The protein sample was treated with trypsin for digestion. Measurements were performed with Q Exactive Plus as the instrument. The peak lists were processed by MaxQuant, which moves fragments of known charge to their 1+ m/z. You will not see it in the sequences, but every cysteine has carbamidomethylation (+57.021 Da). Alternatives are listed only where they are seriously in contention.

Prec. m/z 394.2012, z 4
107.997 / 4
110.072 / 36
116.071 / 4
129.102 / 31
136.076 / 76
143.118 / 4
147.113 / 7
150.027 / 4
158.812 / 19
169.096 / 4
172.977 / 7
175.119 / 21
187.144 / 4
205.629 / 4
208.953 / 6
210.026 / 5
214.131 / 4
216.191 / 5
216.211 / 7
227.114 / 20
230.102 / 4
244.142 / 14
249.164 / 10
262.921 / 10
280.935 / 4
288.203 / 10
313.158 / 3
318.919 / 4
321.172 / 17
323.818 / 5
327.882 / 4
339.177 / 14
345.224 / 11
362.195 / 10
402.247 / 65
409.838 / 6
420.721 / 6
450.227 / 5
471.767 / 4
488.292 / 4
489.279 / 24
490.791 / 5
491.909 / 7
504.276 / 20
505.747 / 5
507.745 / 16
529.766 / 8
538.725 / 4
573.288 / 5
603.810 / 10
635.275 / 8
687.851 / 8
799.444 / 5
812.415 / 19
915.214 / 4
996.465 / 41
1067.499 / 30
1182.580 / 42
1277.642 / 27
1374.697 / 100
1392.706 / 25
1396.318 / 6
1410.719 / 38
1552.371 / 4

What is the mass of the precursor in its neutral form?
1572.776 Da, i.e. (m/z − 1.00728) × 4.

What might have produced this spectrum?
YSRPQAHSSASGGIR [0.99]

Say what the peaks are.
imm. H 110.072, imm. Y 136.076, y1 175.119, SR internal 244.142, y2 288.203, y3 345.224, y4 402.247, y5 489.279, b9 2+ 507.745, b9-H2O 996.465, b10-H2O 1067.499, y14-H2O 1392.706, y14 1410.719

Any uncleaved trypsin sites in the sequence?
Missed cleavages: none.